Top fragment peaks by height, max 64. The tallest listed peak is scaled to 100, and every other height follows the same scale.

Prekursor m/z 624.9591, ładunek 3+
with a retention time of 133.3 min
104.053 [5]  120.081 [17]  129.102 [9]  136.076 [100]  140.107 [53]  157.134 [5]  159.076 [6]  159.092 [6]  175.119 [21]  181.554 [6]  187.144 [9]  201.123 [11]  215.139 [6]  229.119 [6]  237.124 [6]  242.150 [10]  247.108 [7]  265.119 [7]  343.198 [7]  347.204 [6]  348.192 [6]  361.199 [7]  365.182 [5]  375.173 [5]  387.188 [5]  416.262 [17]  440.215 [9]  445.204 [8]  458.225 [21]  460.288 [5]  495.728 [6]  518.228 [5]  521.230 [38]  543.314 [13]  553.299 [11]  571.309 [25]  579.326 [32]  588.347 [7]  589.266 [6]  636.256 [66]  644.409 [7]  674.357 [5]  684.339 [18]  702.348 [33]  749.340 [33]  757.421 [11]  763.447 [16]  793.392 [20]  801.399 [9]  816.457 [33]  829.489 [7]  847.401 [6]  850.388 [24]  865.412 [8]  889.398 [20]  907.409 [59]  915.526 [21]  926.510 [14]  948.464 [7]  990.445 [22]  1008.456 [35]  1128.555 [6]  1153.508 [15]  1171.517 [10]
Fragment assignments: 104.053 is immonium M, 136.076 is immonium Y, 157.134 is a1, 159.076 is internal-GT, 159.092 is immonium W, 175.119 is y1, 187.144 is internal-TL-CO, 201.123 is internal-DI-CO, 215.139 is internal-TL, 229.119 is internal-DI, 237.124 is internal-YT-CO, 242.150 is b2, 247.108 is internal-YT-H2O, 265.119 is internal-YT, 343.198 is b3, 361.199 is y2, 375.173 is y5^2, 387.188 is internal-GTDI, 440.215 is b4-H2O, 445.204 is y7-H2O^2, 458.225 is b4, 495.728 is y8-H2O^2, 521.230 is y3, 543.314 is a5, 553.299 is b5-H2O, 571.309 is b5, 636.256 is y4, 674.357 is a6, 684.339 is b6-H2O, 702.348 is b6, 749.340 is y5, 847.401 is b7-H2O, 850.388 is y6, 865.412 is b7, 889.398 is y7-H2O, 907.409 is y7, 990.445 is y8-H2O, 1008.456 is y8, 1153.508 is y9-H2O, 1171.517 is y9
Matches:
1. K[+56.0262]GTDIMYTGTLDC[+57.0215]WR - 45%
2. [+56.0262]-KGTDIMYTGTLDC[+57.0215]WR - 40%
These differ only in where the modification sits.
Source protein: ADP/ATP translocase 2 (SLC25A5, P05141)
Position in protein: 245-259
Species: Homo sapiens

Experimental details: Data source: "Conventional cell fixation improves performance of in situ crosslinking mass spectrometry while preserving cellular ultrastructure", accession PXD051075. Organisms in this study: Escherichia coli and Homo sapiens. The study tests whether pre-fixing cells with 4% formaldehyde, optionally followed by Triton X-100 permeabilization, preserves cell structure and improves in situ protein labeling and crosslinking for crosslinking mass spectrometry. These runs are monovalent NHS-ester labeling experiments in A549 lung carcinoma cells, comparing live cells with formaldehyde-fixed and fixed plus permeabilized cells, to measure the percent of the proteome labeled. Live, formaldehyde-fixed or fixed+permeabilized A549 cells labeled with 1 mM NHS ester for 30 min, Tris-quenched, formaldehyde reversed by boiling, SP3 cleanup, trypsin digest, C18 ZipTip; nanoLC C18 50 cm, Orbitrap Eclipse DDA stepped HCD. Recorded for this sample: strain: A549; material: cells; treatment: no fixation; dose: 1 mM labeling reagent; time: 30 min labeling; medium: Ham's F-12K with 10% FBS. Protease: trypsin. Spectra were acquired by HCD fragmentation; the instrument was Orbitrap Eclipse.